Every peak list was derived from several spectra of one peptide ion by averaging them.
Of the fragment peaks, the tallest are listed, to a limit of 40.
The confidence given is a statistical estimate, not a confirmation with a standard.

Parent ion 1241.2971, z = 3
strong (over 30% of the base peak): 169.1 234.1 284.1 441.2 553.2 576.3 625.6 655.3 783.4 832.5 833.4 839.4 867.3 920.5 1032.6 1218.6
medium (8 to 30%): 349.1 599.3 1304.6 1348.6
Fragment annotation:
| m/z | ion |
|---|---|
| 234.1 | y2 |
| 349.1 | y3 |
| 441.2 | b4 |
| 576.3 | y5 |
| 625.6 | b12²⁺ |
| 655.3 | a6 |
| 832.5 | b16²⁺ |
| 839.4 | b8 |
| 1032.6 | y9 |
| 1218.6 | y11 |
| 1348.6 | b13-NH3 |
Candidate peptides: {"RGNILEVGPENADQVALSSPVLN[+0.9840]EGELETLLNDSK": "tentative, 55%", "RGNILEVGPENADQ[+0.9840]VALSSPVLNEGELETLLNDSK": "doubtful, 15%", "RGNILEVGPEN[+0.9840]ADQVALSSPVLNEGELETLLNDSK": "doubtful, 10%", "something else": "doubtful, 20%"}
The site of the modification is ambiguous.

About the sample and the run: The sample originates from Zea mays. Ions fragmented via HCD. Fragment masses are of low resolution, good to about 0.5 m/z.